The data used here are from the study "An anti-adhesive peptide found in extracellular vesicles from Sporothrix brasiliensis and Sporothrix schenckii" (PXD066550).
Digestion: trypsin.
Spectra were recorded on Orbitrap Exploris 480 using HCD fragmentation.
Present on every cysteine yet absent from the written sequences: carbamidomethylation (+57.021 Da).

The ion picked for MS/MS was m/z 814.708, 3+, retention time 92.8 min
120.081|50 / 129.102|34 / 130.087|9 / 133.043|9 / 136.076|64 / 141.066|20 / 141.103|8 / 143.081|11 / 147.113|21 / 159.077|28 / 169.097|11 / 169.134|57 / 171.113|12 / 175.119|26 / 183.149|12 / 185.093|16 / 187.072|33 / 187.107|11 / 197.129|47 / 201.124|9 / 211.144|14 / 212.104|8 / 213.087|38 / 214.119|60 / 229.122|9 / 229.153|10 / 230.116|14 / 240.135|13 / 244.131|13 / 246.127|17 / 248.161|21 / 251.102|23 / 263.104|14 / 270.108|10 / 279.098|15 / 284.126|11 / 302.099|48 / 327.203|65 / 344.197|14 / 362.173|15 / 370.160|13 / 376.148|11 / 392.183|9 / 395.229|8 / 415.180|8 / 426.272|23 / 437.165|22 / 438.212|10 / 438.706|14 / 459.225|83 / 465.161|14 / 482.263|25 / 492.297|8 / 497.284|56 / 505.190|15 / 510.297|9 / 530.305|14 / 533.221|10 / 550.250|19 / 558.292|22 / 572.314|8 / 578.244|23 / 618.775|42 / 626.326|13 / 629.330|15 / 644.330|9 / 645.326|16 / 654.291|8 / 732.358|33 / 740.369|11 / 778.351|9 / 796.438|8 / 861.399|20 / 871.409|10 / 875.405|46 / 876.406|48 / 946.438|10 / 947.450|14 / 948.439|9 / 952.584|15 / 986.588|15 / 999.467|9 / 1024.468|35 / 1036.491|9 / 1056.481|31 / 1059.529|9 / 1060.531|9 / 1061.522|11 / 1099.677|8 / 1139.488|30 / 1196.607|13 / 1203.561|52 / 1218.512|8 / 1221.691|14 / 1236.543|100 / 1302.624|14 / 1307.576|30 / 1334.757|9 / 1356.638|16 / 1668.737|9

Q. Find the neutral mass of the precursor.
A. 2441.102 Da = 3 × (m/z − 1.00728).

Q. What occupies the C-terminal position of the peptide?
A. Lysine, K.

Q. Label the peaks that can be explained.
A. 147.113 [y1 +K], 248.161 [y2 +T], 395.229 [y3 +F], 482.263 [y4 +S], 645.326 [y5 +Y], 732.358 [y6 +S], 861.399 [y7 +E], 1024.468 [y8 +Y], 1139.488 [y9 +D], 1236.543 [y10 +P], 618.775 [y10++], 1307.576 [y11 +A], 654.291 [y11++], 1668.737 [y14 +FDV], 187.072 [b2 +GE], 302.099 [b3 +D], 465.161 [b4 +Y], 578.244 [b5 +L], 129.102 [y1-H2O], 130.087 [y1-NH3], 875.405 [y15-H2O++], 159.077 [a2], 437.165 [a4], 550.250 [a5], 284.126 [int(APD)], 344.197 [int(PVF)], 362.173 [int(VFD)], 376.148 [int(PDY)], 392.183 [int(DYL)], 459.225 [int(PVFD)], 505.190 [int(PDYE)], 558.292 [int(PVFDV)], 629.330 [int(PVFDVA)], 120.081 [imm. F], 136.076 [imm. Y]

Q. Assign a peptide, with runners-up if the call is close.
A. GEDYLPVFDVAPDYESYSFTK
Est. probability: 99%

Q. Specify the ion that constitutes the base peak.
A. m/z 1236.543 is due to y10, that is, the last 10 residues (PDYESYSFTK), charge 1+.